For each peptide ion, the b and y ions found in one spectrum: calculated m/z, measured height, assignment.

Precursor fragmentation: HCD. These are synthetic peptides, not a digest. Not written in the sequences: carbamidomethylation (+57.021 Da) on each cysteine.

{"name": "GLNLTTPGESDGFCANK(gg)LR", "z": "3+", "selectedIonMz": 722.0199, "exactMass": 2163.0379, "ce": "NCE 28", "mz": [171.113, 175.119, 285.156, 288.203, 398.240, 438.229, 499.287, 511.764, 530.341, 600.335, 641.304, 644.384, 705.825, 715.421, 734.336, 782.862, 833.386, 875.452, 883.910, 940.452, 997.473, 1022.520, 1079.542, 1194.568, 1281.600, 1467.665, 1564.717], "rel_int": [60, 40, 190, 30, 40, 20, 30, 10, 20, 20, 20, 70, 20, 90, 30, 1000, 280, 130, 60, 30, 10, 20, 90, 30, 60, 20, 40], "ion": ["b2", "y1", "b3", "y2", "b4", "y6²⁺", "b5", "y7²⁺", "y3", "b6", "y10²⁺", "y4", "y11²⁺", "y5", "y12²⁺", "y13²⁺", "y14²⁺", "y6", "y15²⁺", "y16²⁺", "y17²⁺", "y7", "y8", "y9", "y10", "y12", "y13"]}

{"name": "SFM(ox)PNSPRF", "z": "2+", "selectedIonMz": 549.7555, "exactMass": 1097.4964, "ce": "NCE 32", "mz": [166.086, 235.108, 359.188, 382.143, 419.240, 432.705, 506.272, 620.315, 717.368, 864.403], "rel_int": [10, 90, 30, 90, 40, 90, 40, 40, 1000, 110], "ion": ["y1", "b2", "y6²⁺", "b3", "y3", "y7²⁺", "y4", "y5", "y6", "y7"]}

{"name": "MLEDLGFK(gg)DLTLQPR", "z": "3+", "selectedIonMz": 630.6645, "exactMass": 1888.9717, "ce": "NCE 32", "mz": [175.119, 245.132, 272.172, 374.174, 400.230, 489.201, 513.314, 542.809, 602.285, 614.362, 616.343, 644.854, 659.307, 701.396, 727.446, 758.910, 806.375, 823.431, 842.473, 879.973, 1084.611, 1231.679, 1288.701], "rel_int": [60, 420, 680, 110, 360, 120, 520, 130, 30, 930, 160, 150, 40, 120, 480, 60, 40, 140, 1000, 60, 370, 100, 230], "ion": ["y1", "b2", "y2", "b3", "y3", "b4", "y4", "y8²⁺", "b5", "y5", "y9²⁺", "y10²⁺", "b6", "y11²⁺", "y6", "y12²⁺", "b7", "y13²⁺", "y7", "y14²⁺", "y8", "y9", "y10"]}

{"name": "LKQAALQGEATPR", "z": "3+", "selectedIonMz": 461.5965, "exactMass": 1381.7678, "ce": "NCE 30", "mz": [175.119, 242.186, 256.663, 272.172, 313.205, 370.245, 373.219, 377.235, 379.693, 441.282, 444.257, 512.319, 573.299, 625.403, 630.321, 635.349, 753.462, 758.379, 810.483, 871.463], "rel_int": [60, 60, 20, 190, 10, 40, 150, 20, 20, 60, 490, 290, 130, 180, 1000, 50, 20, 170, 20, 10], "ion": ["y1", "b2", "b5²⁺", "y2", "b6²⁺", "b3", "y3", "b7²⁺", "y7²⁺", "b4", "y4", "b5", "y5", "b6", "y6", "y12²⁺", "b7", "y7", "b8", "y8"]}

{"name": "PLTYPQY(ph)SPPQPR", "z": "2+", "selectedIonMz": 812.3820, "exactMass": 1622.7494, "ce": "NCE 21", "mz": [211.144, 272.172, 312.192, 475.255, 497.283, 572.308, 575.258, 594.336, 656.790, 681.368, 700.366, 707.314, 763.856, 924.398, 943.396, 1030.428, 1052.456, 1149.509, 1312.572, 1352.592, 1413.620], "rel_int": [100, 130, 240, 470, 20, 10, 450, 250, 260, 100, 30, 170, 60, 50, 50, 140, 10, 1000, 150, 80, 60], "ion": ["b2", "y2", "b3", "b4", "y4", "b5", "y9²⁺", "y5", "y10²⁺", "y6", "b6", "y11²⁺", "y12²⁺", "y7", "b7", "b8", "y8", "y9", "y10", "b11", "y11"]}

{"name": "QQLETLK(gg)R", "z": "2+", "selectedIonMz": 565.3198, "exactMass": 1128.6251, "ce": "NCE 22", "mz": [175.119, 257.124, 370.208, 380.719, 417.257, 437.261, 499.251, 501.291, 530.341, 631.389, 713.383, 760.431, 873.515, 955.521, 1001.574], "rel_int": [290, 430, 120, 30, 300, 300, 50, 70, 350, 1000, 40, 960, 960, 30, 50], "ion": ["y1", "b2", "b3", "y5²⁺", "y2", "y6²⁺", "b4", "y7²⁺", "y3", "y4", "b6", "y5", "y6", "b7", "y7"]}

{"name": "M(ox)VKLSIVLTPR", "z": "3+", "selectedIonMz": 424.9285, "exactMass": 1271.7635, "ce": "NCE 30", "mz": [175.119, 243.655, 247.111, 272.172, 373.219, 375.206, 486.303, 488.290, 575.322, 585.372, 688.406, 787.475], "rel_int": [150, 10, 50, 230, 440, 40, 1000, 90, 240, 380, 320, 80], "ion": ["y1", "y4²⁺", "b2", "y2", "y3", "b3", "y4", "b4", "b5", "y5", "b6", "b7"]}

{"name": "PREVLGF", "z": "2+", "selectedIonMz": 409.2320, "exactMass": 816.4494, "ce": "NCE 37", "mz": [166.086, 223.108, 241.640, 254.161, 383.204, 482.272, 595.356, 652.378, 720.404], "rel_int": [1000, 350, 30, 210, 500, 610, 200, 270, 20], "ion": ["y1", "y2", "b4²⁺", "b2", "b3", "b4", "b5", "b6", "y6"]}

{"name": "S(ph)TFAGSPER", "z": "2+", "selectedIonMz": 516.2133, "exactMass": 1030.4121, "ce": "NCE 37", "mz": [175.119, 269.053, 401.214, 416.122, 488.246, 545.268, 616.305, 763.373, 864.421], "rel_int": [140, 20, 110, 40, 80, 630, 1000, 190, 20], "ion": ["y1", "b2", "y3", "b3", "y4", "y5", "y6", "y7", "y8"]}

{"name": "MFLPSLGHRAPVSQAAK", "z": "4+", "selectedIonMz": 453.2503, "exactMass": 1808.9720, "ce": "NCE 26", "mz": [147.113, 218.150, 279.116, 289.187, 355.537, 374.544, 392.200, 412.239, 441.249, 464.272, 473.600, 504.278, 511.295, 532.802, 560.318, 561.312, 576.285, 617.854, 661.370, 709.897, 766.439, 771.436], "rel_int": [40, 20, 120, 10, 20, 10, 30, 10, 110, 10, 1000, 40, 240, 50, 40, 220, 10, 100, 240, 840, 20, 20], "ion": ["y1", "y2", "b2", "y3", "y10³⁺", "y11³⁺", "b3", "y12³⁺", "y13³⁺", "y9²⁺", "y14³⁺", "y5", "y15³⁺", "y10²⁺", "y16³⁺", "y11²⁺", "b5", "y12²⁺", "y13²⁺", "y14²⁺", "y15²⁺", "y8"]}

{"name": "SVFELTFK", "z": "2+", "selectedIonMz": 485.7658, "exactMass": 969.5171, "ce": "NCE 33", "mz": [147.113, 187.108, 294.181, 392.716, 395.229, 508.313, 637.356, 784.424], "rel_int": [80, 280, 280, 30, 280, 280, 250, 1000], "ion": ["y1", "b2", "y2", "y6²⁺", "y3", "y4", "y5", "y6"]}

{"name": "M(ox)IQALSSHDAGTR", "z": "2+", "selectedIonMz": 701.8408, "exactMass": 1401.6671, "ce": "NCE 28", "mz": [175.119, 261.127, 333.188, 389.185, 404.225, 460.222, 472.233, 507.752, 519.252, 571.781, 573.307, 628.323, 656.311, 660.339, 743.343, 830.375, 943.459, 999.456, 1014.496, 1142.555], "rel_int": [38, 231, 77, 423, 385, 423, 38, 38, 115, 423, 154, 77, 346, 77, 346, 1000, 577, 115, 692, 500], "ion": ["y1", "b2", "y3", "b3", "y4", "b4", "y9²⁺", "y10²⁺", "y5", "y11²⁺", "b5", "y12²⁺", "y6", "b6", "y7", "y8", "y9", "b9", "y10", "y11"]}